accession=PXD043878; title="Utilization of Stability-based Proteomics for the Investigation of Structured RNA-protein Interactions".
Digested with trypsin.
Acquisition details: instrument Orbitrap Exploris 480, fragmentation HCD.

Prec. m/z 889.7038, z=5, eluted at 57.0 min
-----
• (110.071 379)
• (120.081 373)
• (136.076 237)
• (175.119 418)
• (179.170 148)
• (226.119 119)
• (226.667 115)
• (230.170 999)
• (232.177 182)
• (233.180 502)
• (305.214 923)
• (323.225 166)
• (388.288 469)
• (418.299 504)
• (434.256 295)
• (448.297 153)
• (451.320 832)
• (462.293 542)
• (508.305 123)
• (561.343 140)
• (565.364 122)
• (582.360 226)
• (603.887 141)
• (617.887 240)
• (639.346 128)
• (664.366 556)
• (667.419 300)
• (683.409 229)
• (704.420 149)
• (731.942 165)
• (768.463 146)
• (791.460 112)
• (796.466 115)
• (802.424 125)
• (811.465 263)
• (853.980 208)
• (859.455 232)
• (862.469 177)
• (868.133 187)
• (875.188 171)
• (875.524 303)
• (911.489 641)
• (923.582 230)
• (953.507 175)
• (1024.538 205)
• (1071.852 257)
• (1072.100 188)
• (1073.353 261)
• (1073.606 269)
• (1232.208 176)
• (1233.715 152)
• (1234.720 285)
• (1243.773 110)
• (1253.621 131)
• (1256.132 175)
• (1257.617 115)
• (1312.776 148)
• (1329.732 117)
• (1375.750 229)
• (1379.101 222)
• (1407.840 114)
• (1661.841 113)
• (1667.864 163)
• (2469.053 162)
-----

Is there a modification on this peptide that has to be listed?
Yes (a TMTpro tag on the N-terminus, a TMTpro tag on K3, a TMTpro tag on K16, a TMTpro tag on K21 and a TMTpro tag on K25).

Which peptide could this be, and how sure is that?
#1 [TMTpro]-EGK[TMTpro]PTIVEEDDPELFK[TMTpro]QAVYK[TMTpro]QTMK[TMTpro] - 99%

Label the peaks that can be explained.
120.081 [imm(F)] | 136.076 [imm(Y)] | 305.214 [whole tag] | 434.256 [b1] | 451.320 [y1] | 462.293 [b3²⁺] | 561.343 [b5²⁺] | 582.360 [y2] | 617.887 [b6²⁺] | 667.419 [b7²⁺] | 683.409 [y3] | 731.942 [b8²⁺] | 796.466 [b9²⁺] | 811.465 [y4] | 853.980 [b10²⁺] | 875.188 [y14³⁺] | 875.524 [y14³⁺ 13C] | 911.489 [b11²⁺] | 923.582 [b3] | 1024.538 [b13²⁺] | 1243.773 [y5]

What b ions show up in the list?
b1, b3, b5, b6, b7, b8, b9, b10, b11 and b13.

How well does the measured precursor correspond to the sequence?
The calculated m/z is 889.7081, so the error is -4.9 ppm.

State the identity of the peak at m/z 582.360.
For m/z 582.360, the assignment is y2: the last 2 residues (MK), charge 1+.

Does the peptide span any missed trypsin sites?
Missed cleavage count: 2; located after K16 and K21.